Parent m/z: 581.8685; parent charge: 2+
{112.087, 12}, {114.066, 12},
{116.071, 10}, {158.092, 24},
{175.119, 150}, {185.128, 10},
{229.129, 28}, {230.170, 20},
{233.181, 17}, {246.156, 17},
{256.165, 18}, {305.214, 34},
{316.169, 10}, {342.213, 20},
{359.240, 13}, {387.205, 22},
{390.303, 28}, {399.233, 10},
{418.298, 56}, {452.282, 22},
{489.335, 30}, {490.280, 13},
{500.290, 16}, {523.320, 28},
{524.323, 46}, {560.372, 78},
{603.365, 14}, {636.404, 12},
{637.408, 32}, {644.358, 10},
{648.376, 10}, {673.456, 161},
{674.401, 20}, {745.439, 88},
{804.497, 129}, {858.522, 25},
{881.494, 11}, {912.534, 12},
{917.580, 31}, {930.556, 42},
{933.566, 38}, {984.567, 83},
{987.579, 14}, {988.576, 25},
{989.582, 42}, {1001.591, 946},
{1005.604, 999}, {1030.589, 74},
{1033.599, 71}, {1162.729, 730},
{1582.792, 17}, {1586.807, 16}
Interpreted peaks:
ion	m/z
y1+	175.12
y2+	246.16
y3+	359.24
y4+	490.28
y5+	603.37
y6+	674.40
y7+	745.44
b1+	418.30
b2+	489.34
b3+	560.37
b4+	673.46
b5+	804.50
b6+	917.58
y1-NH3+	158.09
y2-NH3+	229.13
y3-NH3+	342.21
a1+	390.30
precursor+	1162.73
AAL internal	256.17
ALM internal	316.17
AALM internal	387.21
imm. R-NH3	112.09
intact tag	305.21
Assignment: (tmtpro)-IAALMLAR (0.99)
Elemental formula: C46[13C]7H96N12[15N]2O12S; Calculated monoisotopic mass: 1161.7228 Da; Precursor error: -0.3 ppm; Matched intensity: 39%; Bond coverage: 7 of 7; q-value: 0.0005; Taxon: Rattus norvegicus; Neutral mass: 1161.722 Da

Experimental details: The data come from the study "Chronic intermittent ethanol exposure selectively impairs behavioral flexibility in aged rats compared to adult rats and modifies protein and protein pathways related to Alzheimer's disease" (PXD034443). This one is from Rattus norvegicus. Experimental condition: material: hippocampus; time: aged (70 weeks old at start); tmt mix: ethanol gavage and water gavage rats; fraction: 2. Proteins were subjected to digestion with trypsin. The data come from Q Exactive HF.